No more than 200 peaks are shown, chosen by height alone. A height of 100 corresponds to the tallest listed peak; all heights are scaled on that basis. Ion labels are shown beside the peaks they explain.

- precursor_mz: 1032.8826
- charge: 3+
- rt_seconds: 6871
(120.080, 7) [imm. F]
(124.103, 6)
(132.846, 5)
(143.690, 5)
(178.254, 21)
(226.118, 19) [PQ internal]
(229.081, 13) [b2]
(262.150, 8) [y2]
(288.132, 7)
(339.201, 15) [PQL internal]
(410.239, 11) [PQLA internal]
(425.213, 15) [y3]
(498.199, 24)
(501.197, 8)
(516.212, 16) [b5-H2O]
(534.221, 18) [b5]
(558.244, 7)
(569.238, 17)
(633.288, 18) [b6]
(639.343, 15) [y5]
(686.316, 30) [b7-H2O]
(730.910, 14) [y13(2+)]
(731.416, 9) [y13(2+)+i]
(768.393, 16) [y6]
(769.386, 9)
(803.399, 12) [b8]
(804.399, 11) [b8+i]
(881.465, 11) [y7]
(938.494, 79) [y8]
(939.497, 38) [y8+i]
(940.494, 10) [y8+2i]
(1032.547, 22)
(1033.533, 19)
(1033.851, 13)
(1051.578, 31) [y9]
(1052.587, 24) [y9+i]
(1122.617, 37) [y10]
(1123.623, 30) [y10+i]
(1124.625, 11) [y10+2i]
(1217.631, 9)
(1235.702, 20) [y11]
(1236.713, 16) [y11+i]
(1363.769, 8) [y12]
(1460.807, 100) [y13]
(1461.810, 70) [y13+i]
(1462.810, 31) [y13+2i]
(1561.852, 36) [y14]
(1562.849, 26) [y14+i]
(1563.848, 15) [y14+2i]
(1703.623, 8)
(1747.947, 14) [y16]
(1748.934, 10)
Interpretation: (ac)-GEFTGVAVASFLQSVTPQLALGLETLYSR [likely]
Measured neutral mass: 3095.626 Da

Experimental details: Conditions of this sample: organism: Saccharomyces cerevisiae. Digestion enzyme: trypsin. Method used for fragmentation: HCD.